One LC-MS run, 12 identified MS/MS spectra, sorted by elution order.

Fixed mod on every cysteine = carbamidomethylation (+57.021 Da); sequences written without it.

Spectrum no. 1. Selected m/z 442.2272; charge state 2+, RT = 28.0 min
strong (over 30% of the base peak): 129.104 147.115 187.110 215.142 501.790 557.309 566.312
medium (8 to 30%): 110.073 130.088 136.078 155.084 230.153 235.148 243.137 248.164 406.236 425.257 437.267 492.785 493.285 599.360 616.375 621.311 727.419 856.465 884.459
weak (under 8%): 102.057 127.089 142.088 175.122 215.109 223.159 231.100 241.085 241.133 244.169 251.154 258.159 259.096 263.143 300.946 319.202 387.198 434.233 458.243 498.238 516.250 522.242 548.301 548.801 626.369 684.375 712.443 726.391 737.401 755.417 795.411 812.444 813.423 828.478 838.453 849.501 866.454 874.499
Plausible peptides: {"YVVAEM(ox)R": "90%"}
Formula: C38H62N10O12S | Monoisotopic mass: 882.4269 Da
Assignments: 175.122 [y1] | 522.242 [y4] | 621.311 [y5] | 263.143 [b2] | 387.198 [y3-CH4SO] | 235.148 [a2] | 136.078 [immonium Y]

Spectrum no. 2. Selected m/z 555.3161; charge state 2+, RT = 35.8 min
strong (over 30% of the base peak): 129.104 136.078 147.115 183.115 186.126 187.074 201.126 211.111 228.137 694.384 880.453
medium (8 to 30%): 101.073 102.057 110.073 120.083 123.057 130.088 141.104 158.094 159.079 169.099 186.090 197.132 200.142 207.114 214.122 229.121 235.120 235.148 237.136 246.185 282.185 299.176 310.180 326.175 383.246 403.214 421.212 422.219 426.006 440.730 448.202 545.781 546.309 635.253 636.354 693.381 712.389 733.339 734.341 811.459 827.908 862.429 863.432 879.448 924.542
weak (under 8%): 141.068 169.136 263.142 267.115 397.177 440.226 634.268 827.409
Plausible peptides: {"NAIVFSPHPK": "90%"}
Formula: C52H80N14O13 | Monoisotopic mass: 1108.6029 Da
Assignments: 147.115 [y1] | 712.389 [y6] | 811.459 [y7] | 924.542 [y8] | 186.090 [b2] | 299.176 [b3] | 129.104 [y1-H2O] | 130.088 [y1-NH3] | 694.384 [y6-H2O] | 158.094 [a2] | 546.309 [p-H2O(2+)] | 110.073 [immonium H] | 120.083 [immonium F]

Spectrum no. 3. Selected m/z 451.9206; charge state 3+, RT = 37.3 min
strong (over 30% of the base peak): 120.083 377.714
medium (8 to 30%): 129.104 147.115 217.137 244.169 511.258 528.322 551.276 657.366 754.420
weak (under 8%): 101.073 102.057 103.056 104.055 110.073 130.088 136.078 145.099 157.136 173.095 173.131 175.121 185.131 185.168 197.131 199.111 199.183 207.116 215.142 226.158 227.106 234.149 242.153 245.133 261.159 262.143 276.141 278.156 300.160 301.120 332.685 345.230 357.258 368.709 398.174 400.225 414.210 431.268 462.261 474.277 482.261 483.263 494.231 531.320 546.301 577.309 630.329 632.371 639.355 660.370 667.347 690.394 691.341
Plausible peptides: {"ERQHIIEGLMK": "90%"}
Formula: C58H100N18O17S | Monoisotopic mass: 1352.7235 Da
Assignments: 147.115 [y1] | 278.156 [y2] | 577.309 [y5] | 690.394 [y6] | 551.276 [b4] | 276.141 [b4(2+)] | 332.685 [b5(2+)] | 482.261 [b8(2+)] | 129.104 [y1-H2O] | 130.088 [y1-NH3] | 462.261 [y8-NH3(2+)] | 102.057 [a1] | 101.073 [immonium Q] | 104.055 [immonium M] | 110.073 [immonium H]

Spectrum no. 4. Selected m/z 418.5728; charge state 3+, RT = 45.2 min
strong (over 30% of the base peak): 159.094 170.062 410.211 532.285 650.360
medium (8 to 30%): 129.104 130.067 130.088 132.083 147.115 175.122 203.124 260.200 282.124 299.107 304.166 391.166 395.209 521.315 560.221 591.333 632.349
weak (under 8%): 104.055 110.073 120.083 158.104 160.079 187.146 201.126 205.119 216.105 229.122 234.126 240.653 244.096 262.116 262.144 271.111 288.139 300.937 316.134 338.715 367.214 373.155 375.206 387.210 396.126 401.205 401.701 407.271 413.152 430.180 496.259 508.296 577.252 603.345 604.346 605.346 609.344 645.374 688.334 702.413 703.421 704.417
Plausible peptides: {"SGHILTLDIER": "90%"}
Formula: C54H92N16O18 | Monoisotopic mass: 1252.6776 Da
Assignments: 175.122 [y1] | 304.166 [y2] | 532.285 [y4] | 282.124 [b3] | 395.209 [b4] | 508.296 [b5] | 609.344 [b6] | 591.333 [b6-H2O] | 704.417 [b7-H2O] | 367.214 [a4] | 110.073 [immonium H]

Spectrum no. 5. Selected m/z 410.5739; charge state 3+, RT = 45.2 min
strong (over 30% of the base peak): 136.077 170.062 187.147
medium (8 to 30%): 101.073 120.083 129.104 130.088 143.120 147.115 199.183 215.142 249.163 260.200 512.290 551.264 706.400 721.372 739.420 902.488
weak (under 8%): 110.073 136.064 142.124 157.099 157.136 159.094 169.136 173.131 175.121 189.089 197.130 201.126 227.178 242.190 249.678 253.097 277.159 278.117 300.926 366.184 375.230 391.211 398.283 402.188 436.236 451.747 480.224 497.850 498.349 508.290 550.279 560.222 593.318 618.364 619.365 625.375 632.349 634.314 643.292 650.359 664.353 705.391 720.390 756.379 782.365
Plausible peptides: {"TLLYNIHDLK": "99%"}
Formula: C57H92N14O16 | Monoisotopic mass: 1228.6816 Da
Assignments: 147.115 [y1] | 260.200 [y2] | 375.230 [y3] | 512.290 [y4] | 625.375 [y5] | 739.420 [y6] | 902.488 [y7] | 451.747 [y7(2+)] | 508.290 [y8(2+)] | 215.142 [b2] | 129.104 [y1-H2O] | 130.088 [y1-NH3] | 242.190 [y2-H2O] | 197.130 [b2-H2O] | 187.147 [a2] | 199.183 [int. LL-CO] | 227.178 [int. LL] | 249.163 [int. LY-CO] | 253.097 [int. HD] | 277.159 [int. LY] | 278.117 [int. YN] | 366.184 [int. IHD] | 480.224 [int. NIHD] | 110.073 [immonium H] | 136.077 [immonium Y]

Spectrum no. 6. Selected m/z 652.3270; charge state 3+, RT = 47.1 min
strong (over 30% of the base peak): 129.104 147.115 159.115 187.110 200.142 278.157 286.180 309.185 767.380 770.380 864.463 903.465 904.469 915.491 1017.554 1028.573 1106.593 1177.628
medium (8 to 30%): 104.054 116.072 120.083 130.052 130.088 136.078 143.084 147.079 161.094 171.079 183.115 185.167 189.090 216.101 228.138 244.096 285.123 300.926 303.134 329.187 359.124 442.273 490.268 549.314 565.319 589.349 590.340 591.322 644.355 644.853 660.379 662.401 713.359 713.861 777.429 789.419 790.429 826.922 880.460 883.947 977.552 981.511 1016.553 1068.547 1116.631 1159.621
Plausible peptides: {"STNLNEDISTISDDRFK": "99%"}
Formula: C81H131N23O33 | Monoisotopic mass: 1953.9280 Da
Assignments: 147.115 [y1] | 565.319 [y4] | 767.380 [y6] | 880.460 [y7] | 981.511 [y8] | 1068.547 [y9] | 591.322 [y10(2+)] | 713.359 [y12(2+)] | 770.380 [y13(2+)] | 826.922 [y14(2+)] | 883.947 [y15(2+)] | 189.090 [b2] | 303.134 [b3] | 129.104 [y1-H2O] | 130.088 [y1-NH3] | 171.079 [b2-H2O] | 285.123 [b3-H2O] | 161.094 [a2] | 329.187 [int. TNL] | 359.124 [int. NED] | 120.083 [immonium F] | 713.861 [y12(2+) iso1]
Probable co-eluting peptide: SVVINEAVDLSR, charge 2, m/z 651.37; its peaks: 187.110 [b2] | 286.180 [b3] | 490.268 [y4] | 660.379 [y6] | 789.419 [y7] | 903.465 [y8] | 1016.553 [y9]

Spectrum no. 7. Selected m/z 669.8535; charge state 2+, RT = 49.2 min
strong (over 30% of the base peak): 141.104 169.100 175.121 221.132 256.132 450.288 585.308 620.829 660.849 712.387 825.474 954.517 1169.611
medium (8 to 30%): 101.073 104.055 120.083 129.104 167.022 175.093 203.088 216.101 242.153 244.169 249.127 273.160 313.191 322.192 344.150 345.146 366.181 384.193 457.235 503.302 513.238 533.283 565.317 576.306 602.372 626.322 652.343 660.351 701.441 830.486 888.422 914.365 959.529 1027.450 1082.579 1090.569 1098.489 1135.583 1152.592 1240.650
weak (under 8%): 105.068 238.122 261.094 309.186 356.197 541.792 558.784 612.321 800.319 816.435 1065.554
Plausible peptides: {"TFMEEVVVQTR": "90%"}
Formula: C58H95N15O19S | Monoisotopic mass: 1337.6649 Da
Assignments: 175.121 [y1] | 503.302 [y4] | 602.372 [y5] | 701.441 [y6] | 830.486 [y7] | 959.529 [y8] | 1090.569 [y9] | 249.127 [b2] | 221.132 [a2] | 660.849 [p-H2O(2+)] | 101.073 [immonium Q] | 104.055 [immonium M] | 120.083 [immonium F]

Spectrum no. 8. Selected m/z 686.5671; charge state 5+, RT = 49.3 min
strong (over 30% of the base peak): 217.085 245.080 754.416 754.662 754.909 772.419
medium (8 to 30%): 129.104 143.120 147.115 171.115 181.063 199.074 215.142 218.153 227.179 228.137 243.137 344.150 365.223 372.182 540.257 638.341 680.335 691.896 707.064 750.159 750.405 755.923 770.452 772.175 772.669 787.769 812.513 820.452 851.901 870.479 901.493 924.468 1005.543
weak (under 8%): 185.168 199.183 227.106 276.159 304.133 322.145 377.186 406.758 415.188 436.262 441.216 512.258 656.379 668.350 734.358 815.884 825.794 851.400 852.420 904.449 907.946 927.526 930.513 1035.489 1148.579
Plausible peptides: {"DEVAPEELAHEKEVLTQQALNEGKPANIVEK": "90%"}
Formula: C148H242N40O53 | Monoisotopic mass: 3427.7471 Da
Assignments: 147.115 [y1] | 276.159 [y2] | 770.452 [y7] | 656.379 [y12(2+)] | 691.896 [y13(2+)] | 755.923 [y14(2+)] | 870.479 [y16(2+)] | 825.794 [y22(3+)] | 1005.543 [y27(3+)] | 245.080 [b2] | 344.150 [b3] | 415.188 [b4] | 129.104 [y1-H2O] | 217.085 [a2] | 372.182 [int. EEL]

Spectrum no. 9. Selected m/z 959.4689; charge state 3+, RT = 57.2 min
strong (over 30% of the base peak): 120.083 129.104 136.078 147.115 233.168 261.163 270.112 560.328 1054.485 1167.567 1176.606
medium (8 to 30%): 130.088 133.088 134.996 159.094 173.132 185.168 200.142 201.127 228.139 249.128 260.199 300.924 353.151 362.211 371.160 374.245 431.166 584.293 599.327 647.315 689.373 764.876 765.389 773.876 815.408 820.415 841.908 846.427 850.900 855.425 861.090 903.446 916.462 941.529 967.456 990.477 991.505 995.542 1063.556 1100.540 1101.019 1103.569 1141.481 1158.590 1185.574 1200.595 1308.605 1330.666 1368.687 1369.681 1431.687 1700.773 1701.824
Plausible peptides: {"LFTDSLANKGEPGDTYLSM(ox)MEWNIK": "95%"}
Formula: C127H194N30O42S2 | Monoisotopic mass: 2875.3408 Da
Assignments: 147.115 [y1] | 260.199 [y2] | 374.245 [y3] | 560.328 [y4] | 689.373 [y5] | 820.415 [y6] | 967.456 [y7] | 1054.485 [y8] | 1167.567 [y9] | 584.293 [y9(2+)] | 1431.687 [y11] | 1700.773 [y14] | 850.900 [y14(2+)] | 1200.595 [y21(2+)] | 1308.605 [y23(2+)] | 261.163 [b2] | 362.211 [b3] | 1176.606 [b11] | 1330.666 [b13] | 773.876 [b15(2+)] | 855.425 [b16(2+)] | 129.104 [y1-H2O] | 130.088 [y1-NH3] | 1103.569 [y9-CH4SO] | 1158.590 [b11-H2O] | 764.876 [b15-H2O(2+)] | 903.446 [b17-NH3(2+)] | 233.168 [a2] | 173.132 [int. SL-CO] | 200.142 [int. NI-CO] | 201.127 [int. SL] | 228.139 [int. NI] | 249.128 [int. FT] | 270.112 [int. PGD] | 371.160 [int. PGDT] | 647.315 [int. PGDTYL] | 120.083 [immonium F] | 136.078 [immonium Y] | 159.094 [immonium W]

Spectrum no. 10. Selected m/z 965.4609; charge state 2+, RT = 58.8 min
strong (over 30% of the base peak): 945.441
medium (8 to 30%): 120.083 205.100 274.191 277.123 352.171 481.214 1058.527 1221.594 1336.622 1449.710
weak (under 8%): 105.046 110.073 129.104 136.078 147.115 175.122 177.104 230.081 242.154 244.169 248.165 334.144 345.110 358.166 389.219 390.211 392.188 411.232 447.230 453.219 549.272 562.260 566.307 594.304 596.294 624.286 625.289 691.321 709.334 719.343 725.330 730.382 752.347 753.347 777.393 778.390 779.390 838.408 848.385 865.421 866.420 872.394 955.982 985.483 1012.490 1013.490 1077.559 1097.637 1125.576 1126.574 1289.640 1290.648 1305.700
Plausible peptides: {"FGFELDYLPENTDDVR": "99%"}
Formula: C87H124N20O30 | Monoisotopic mass: 1928.8792 Da
Assignments: 175.122 [y1] | 274.191 [y2] | 389.219 [y3] | 719.343 [y6] | 848.385 [y7] | 945.441 [y8] | 1058.527 [y9] | 1221.594 [y10] | 1336.622 [y11] | 1449.710 [y12] | 205.100 [b2] | 352.171 [b3] | 481.214 [b4] | 594.304 [b5] | 709.334 [b6] | 872.394 [b7] | 985.483 [b8] | 691.321 [b6-H2O] | 177.104 [a2] | 453.219 [a4] | 566.307 [a5] | 277.123 [int. FE] | 334.144 [int. GFE] | 358.166 [int. ELD] | 390.211 [int. FEL] | 392.188 [int. LDY] | 447.230 [int. GFEL] | 120.083 [immonium F] | 136.078 [immonium Y]

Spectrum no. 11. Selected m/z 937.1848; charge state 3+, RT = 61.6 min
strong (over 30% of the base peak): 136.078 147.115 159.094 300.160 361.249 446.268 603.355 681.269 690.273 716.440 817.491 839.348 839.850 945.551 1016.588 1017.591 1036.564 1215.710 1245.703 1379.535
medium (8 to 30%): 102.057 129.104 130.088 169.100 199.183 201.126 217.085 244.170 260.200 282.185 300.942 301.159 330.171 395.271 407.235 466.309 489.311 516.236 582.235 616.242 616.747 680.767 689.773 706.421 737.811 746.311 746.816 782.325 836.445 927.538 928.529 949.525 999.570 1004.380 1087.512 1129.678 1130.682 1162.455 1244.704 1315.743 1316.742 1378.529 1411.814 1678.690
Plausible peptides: {"APILALTYNKEAFNNLSLSWGVYPK": "90%"}
Formula: C133H201N31O36 | Monoisotopic mass: 2808.4851 Da
Assignments: 147.115 [y1] | 244.170 [y2] | 407.235 [y3] | 836.445 [y7] | 949.525 [y8] | 1036.564 [y9] | 169.100 [b2] | 282.185 [b3] | 395.271 [b4] | 466.309 [b5] | 129.104 [y1-H2O] | 130.088 [y1-NH3] | 102.057 [immonium E] | 136.078 [immonium Y] | 159.094 [immonium W]

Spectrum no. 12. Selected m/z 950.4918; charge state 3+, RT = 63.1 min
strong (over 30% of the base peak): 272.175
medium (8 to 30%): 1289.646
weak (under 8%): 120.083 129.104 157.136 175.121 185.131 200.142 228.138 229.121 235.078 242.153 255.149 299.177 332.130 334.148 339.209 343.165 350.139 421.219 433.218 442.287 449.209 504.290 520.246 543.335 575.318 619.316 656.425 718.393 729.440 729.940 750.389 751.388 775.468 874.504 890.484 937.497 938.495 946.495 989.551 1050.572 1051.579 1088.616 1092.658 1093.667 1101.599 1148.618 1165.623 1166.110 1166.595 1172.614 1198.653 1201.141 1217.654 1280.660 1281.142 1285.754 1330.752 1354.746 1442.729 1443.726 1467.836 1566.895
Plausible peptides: {"FSDVAGADEEKQELIEVVDFLKDPR": "90%"}
Formula: C126H197N31O44 | Monoisotopic mass: 2848.4131 Da
Assignments: 175.121 [y1] | 272.175 [y2] | 890.484 [y7] | 989.551 [y8] | 1088.616 [y9] | 1217.654 [y10] | 1330.752 [y11] | 1165.623 [y20(2+)] | 1201.141 [y21(2+)] | 350.139 [b3] | 449.209 [b4] | 520.246 [b5] | 1289.646 [b23(2+)] | 255.149 [y2-NH3] | 332.130 [b3-H2O] | 1281.142 [b23-NH3(2+)] | 228.138 [int. VAG] | 229.121 [int. EV] | 299.177 [int. VAGA] | 343.165 [int. DVAG] | 504.290 [int. DFLK] | 120.083 [immonium F]
Probable co-eluting peptide: M(ox)SVVINDLNEIITGPLR, charge 2, m/z 950.53; its peaks: 235.078 [b2] | 334.148 [b3] | 433.218 [b4] | 543.335 [y5] | 1354.746 [y12] | 1467.836 [y13] | 1566.895 [y14]

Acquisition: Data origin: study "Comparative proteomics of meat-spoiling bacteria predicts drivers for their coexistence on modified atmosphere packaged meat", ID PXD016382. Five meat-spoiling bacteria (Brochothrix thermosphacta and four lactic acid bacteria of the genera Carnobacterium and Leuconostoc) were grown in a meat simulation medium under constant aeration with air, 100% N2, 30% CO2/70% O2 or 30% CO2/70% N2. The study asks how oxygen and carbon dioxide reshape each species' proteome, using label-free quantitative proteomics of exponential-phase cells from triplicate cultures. Conditions of this sample: material: bacterial cells; medium: meat simulation medium; time: exponential growth phase. The sample was digested using trypsin. Spectra were recorded on Q Exactive HF-X using HCD fragmentation.